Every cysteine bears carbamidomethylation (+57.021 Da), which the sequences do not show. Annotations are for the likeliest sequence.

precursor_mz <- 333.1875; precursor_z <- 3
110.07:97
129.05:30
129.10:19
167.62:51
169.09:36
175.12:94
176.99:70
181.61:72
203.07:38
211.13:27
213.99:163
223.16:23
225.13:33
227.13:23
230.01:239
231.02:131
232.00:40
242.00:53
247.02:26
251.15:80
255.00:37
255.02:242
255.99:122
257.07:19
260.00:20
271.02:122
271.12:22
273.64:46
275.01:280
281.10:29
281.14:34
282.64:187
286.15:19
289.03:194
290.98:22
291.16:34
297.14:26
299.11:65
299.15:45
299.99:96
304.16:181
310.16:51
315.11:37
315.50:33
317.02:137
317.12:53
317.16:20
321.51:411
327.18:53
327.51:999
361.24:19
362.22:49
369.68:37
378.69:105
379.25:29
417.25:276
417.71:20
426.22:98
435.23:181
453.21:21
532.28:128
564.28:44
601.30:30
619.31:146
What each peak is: y1 (175.12); y2 (304.16); y3 (417.25); y4 (532.28); y5 (619.31); y5^2+ (310.16); y6^2+ (378.69); y7^2+ (435.23); b3 (379.25); b5^2+ (291.16); y2-H2O (286.15); y5-H2O (601.30); y6-H2O^2+ (369.68); y7-H2O^2+ (426.22); b3-H2O (361.24); b3-NH3 (362.22); b3-NH3^2+ (181.61); b4-NH3^2+ (225.13); b5-NH3 (564.28); b5-NH3^2+ (282.64); precursor-H2O^3+ (327.18); precursor-NH3^3+ (327.51); internal SD (203.07); internal LH-CO (223.16); internal LH (251.15); internal LHSD (453.21); immonium H (110.07)
Top hit: KLHSDLER
Estimated probability: 99%
Modified residues: none
Chemical formula: C42H72N14O14
Theoretical neutral mass: 996.5352 Da
Precursor error: +5.4 ppm
Explained intensity: 51%
Bond coverage: 7 of 7
Taxon: Homo sapiens
Residues whose order the peaks leave open: none

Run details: Sampled organism(s): Homo sapiens. Peptides were generated by digestion with trypsin. Acquired with HCD fragmentation.